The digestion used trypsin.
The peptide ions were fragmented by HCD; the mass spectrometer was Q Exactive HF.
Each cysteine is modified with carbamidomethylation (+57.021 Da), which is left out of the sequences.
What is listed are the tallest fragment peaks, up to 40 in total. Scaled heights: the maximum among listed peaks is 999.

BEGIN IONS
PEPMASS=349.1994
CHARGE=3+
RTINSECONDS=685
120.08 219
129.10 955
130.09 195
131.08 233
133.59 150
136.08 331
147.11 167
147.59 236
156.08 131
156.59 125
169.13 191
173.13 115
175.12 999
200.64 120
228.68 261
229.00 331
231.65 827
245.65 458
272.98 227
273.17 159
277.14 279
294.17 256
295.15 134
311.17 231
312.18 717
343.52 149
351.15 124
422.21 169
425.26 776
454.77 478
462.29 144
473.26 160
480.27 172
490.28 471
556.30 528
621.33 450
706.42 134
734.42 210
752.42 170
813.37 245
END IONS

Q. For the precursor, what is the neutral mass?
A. By the relation M = (m/z − 1.00728) × 3, M is 1044.576 Da.

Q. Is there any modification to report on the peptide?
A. No, none.

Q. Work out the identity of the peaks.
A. 175.12: y1 +R; 312.18: y2 +H; 156.59: y2++; 425.26: y3 +I; 556.30: y4 +M; 752.42: y6 +PV; 454.77: y7++ +R; 294.17: b2 +HR; 147.59: b2++; 490.28: b4 +PV; 245.65: b4++; 621.33: b5 +M; 311.17: b5++; 295.15: y2-NH3; 277.14: b2-NH3; 473.26: b4-NH3; 462.29: a4; 343.52: prec-NH3+++

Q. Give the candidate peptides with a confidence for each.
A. HRPVMIHR
ID confidence: 99%

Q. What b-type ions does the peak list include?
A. b2, b4 and b5.

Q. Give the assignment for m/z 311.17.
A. m/z 311.17 is assigned as b5++, that is, the first 5 residues (HRPVM), charge 2+.